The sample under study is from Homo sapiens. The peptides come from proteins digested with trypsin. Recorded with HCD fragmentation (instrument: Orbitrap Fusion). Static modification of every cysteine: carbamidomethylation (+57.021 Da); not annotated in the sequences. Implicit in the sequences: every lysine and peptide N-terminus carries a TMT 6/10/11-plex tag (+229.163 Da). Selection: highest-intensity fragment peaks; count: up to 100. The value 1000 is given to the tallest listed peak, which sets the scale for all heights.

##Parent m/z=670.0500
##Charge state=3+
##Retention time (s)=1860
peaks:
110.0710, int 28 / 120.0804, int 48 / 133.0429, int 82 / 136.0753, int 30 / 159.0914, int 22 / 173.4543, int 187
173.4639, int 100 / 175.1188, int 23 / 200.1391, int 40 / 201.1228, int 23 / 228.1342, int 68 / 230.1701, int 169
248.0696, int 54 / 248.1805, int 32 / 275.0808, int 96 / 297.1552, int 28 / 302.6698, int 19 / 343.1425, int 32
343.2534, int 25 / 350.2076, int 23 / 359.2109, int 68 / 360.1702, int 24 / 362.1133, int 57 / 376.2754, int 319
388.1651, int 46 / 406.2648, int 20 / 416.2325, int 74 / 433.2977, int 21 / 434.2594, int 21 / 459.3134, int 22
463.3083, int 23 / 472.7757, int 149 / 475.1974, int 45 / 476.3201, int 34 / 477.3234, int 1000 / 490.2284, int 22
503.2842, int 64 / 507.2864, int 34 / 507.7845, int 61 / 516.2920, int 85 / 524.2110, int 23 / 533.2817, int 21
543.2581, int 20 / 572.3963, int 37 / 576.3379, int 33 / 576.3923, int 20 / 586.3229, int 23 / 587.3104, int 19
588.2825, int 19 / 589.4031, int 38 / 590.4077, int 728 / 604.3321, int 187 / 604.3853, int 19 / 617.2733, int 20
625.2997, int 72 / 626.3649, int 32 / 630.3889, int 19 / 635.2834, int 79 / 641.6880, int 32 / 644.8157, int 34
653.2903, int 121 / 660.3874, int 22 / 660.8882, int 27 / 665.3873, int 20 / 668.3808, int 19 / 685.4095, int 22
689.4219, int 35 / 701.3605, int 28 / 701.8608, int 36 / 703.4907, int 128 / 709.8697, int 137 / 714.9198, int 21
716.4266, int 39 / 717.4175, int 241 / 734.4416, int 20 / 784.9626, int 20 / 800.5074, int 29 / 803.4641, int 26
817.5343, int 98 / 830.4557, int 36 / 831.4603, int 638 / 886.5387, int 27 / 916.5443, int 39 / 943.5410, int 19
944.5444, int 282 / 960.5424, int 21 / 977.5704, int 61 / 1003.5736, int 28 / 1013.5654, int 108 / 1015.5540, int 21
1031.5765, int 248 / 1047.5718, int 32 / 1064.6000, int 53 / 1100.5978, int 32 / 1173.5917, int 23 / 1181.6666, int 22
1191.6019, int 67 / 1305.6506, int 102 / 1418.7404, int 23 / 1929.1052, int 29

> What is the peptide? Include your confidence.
{"LCTLNLSCNLITK": 0.99}

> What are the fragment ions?
376.28 y1, 477.32 y2, 590.41 y3, 703.49 y4, 817.53 y5, 977.57 y6, 1064.60 y7, 343.25 b1, 503.28 b2, 604.33 b3, 717.42 b4, 831.46 b5, 944.54 b6, 1031.58 b7, 1191.60 b8, 1305.65 b9, 1418.74 b10, 459.31 y2-H2O, 572.40 y3-H2O, 800.51 y5-NH3, 960.54 y6-NH3, 1047.57 y7-NH3, 586.32 b3-H2O, 1013.57 b7-H2O, 1173.59 b8-H2O, 576.34 a3, 689.42 a4, 803.46 a5, 916.54 a6, 200.14 internal-LN-CO, 201.12 internal-LS, 228.13 internal-LN, 248.07 internal-SC, 275.08 internal-CN, 362.11 internal-SCN, 388.17 internal-CNL, 475.20 internal-NLSC, 133.04 imm. C(cam), 230.17 cleaved tag

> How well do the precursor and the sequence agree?
Computed m/z 670.0494, giving +1.0 ppm error.